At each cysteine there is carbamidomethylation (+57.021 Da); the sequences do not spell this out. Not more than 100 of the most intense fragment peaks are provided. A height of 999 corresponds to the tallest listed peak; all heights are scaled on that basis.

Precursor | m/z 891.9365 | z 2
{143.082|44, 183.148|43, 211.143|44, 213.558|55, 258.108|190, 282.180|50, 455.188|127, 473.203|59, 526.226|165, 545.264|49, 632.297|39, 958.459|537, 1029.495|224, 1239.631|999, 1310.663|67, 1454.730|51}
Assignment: ADAAGSAPIAPASASPSRDA
Probability: 90%
Modifications: none
Molecular formula: C73H119N23O29
Mass error: +2.3 ppm
Intensity explained: 98%
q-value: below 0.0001
Order not fixed by the main ion series: A1-A3, G5-S6, P8-I9, P11-A14, P16-A20
Assigned peaks: 1239.631 y13+ | 958.459 y10+ | 1029.495 y11+ | 258.108 b3+ | 526.226 b7-H2O+ | 455.188 b6-H2O+ | 1310.663 y14+ | 473.203 b6+ | 1454.730 y16+ | 282.180 internal API | 545.264 y5+ | 211.143 internal PI | 143.082 internal AA | 183.148 internal PI-CO | 632.297 y6+

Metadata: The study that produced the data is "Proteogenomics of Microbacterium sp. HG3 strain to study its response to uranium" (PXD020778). In terms of species, the sample is from Microbacterium sp. Conditions of this sample: strain: HG3. Cleaved with trypsin. Analysis was carried out on Q Exactive HF.